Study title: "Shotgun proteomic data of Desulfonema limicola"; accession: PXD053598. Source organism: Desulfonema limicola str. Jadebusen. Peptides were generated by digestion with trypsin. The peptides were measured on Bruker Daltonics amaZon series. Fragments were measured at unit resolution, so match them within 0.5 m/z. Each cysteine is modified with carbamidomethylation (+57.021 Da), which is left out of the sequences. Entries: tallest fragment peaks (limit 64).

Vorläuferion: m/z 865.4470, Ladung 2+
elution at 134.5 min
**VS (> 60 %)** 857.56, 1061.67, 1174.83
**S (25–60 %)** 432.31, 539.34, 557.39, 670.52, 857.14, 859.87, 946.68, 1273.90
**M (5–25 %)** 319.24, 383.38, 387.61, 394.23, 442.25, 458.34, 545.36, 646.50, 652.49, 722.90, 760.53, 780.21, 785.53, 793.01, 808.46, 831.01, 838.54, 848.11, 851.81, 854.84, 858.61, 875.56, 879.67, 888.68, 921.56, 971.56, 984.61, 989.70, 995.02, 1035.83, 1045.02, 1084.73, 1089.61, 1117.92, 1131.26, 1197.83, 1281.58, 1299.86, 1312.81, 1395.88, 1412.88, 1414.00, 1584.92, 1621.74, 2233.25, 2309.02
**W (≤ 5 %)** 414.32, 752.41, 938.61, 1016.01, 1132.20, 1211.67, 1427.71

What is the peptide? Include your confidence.
NGDGLVIDADNTLLGDK (almost certain, 99%)

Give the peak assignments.
319.24 -> y3, 414.32 -> y4-H2O, 432.31 -> y4, 539.34 -> b6-NH3, 545.36 -> y5, 646.50 -> y6, 652.49 -> b7-NH3, 760.53 -> y7, 780.21 -> y15++, 808.46 -> y16++, 838.54 -> b9-NH3, 875.56 -> y8, 946.68 -> y9, 1061.67 -> y10, 1084.73 -> b11, 1174.83 -> y11, 1273.90 -> y12, 1281.58 -> b13-NH3

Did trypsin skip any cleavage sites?
There are none.

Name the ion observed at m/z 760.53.
The ion y7 accounts for m/z 760.53: the last 7 residues (NTLLGDK), charge 1+.

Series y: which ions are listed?
y3, y4, y5, y6, y7, y8, y9, y10, y11, y12, y15 and y16.

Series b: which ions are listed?
b11.